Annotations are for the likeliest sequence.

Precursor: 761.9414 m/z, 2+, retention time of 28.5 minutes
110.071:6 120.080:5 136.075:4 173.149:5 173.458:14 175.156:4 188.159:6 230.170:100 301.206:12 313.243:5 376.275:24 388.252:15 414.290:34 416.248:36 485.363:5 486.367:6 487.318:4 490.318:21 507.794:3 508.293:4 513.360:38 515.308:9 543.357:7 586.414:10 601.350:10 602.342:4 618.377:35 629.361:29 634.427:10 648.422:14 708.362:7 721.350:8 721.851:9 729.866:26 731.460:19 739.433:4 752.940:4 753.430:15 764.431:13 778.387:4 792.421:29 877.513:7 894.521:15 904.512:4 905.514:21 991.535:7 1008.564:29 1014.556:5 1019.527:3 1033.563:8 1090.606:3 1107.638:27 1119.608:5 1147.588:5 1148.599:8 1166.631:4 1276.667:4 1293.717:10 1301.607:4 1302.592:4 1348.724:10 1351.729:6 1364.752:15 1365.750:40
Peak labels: 136.075 -> imm. Y, 230.170 -> whole tag, 376.275 -> y1, 388.252 -> a1, 416.248 -> b1, 487.318 -> a2, 490.318 -> y2, 601.350 -> y3-NH3, 618.377 -> y3, 629.361 -> b3, 731.460 -> y4, 752.940 -> parent-H2O 2+, 753.430 -> parent-NH3 2+, 764.431 -> a4, 792.421 -> b4, 877.513 -> a5, 894.521 -> y5, 905.514 -> b5, 991.535 -> y6-NH3, 1008.564 -> y6, 1033.563 -> b6, 1090.606 -> y7-NH3, 1107.638 -> y7
Plausible peptides:
- [+229.1629]-WVNYIQNK[+229.1629]: near certain
Matched intensity: 55% | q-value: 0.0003 | Measured neutral mass: 1521.868 Da | Order not shown by the fragments: none

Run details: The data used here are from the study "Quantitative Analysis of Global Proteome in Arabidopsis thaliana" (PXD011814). Organism: Arabidopsis thaliana. Recorded for this sample: material: seedling. The digestion used trypsin. Instrument: Q Exactive; fragmentation: HCD.